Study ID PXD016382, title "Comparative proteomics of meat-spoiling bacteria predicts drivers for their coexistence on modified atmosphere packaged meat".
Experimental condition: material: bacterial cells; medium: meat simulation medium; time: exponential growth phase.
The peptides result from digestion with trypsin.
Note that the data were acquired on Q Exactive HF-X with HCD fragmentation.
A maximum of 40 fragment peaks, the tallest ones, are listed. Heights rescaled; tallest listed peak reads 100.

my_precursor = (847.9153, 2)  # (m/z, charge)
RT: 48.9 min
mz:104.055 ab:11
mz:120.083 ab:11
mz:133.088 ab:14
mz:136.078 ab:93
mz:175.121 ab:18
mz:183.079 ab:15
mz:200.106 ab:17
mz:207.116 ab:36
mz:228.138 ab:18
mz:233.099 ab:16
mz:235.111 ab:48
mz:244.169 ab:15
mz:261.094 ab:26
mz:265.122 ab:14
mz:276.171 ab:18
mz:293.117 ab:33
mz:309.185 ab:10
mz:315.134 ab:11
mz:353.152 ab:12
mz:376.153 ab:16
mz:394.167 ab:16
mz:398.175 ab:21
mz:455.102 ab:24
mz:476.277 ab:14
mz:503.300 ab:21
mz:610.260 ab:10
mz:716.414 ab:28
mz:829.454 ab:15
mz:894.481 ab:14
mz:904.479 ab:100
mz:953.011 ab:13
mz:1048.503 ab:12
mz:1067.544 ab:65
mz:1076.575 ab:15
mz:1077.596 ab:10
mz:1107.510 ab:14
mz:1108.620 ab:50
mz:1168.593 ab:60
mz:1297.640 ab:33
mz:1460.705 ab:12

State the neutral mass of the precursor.
Result 1693.816 Da; calc: (m/z − 1.00728) × 2.

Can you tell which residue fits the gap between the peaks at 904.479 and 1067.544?
That is a gap of 163.065, so it matches tyrosine (Y) (residue mass 163.063).

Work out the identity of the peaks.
[(175.121, "y1"), (276.171, "y2"), (503.300, "y4"), (716.414, "y6"), (904.479, "y8"), (1067.544, "y9"), (1168.593, "y10"), (1297.640, "y11"), (1460.705, "y12"), (235.111, "b2"), (398.175, "b3"), (829.454, "y7-18"), (610.260, "b5-18"), (207.116, "a2"), (228.138, "internal-NI"), (265.122, "internal-TY"), (293.117, "internal-YE"), (376.153, "internal-YET-18"), (394.167, "internal-YET"), (104.055, "Imm-M"), (136.078, "Imm-Y")]

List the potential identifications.
AYYETYGMNVNITR - 90%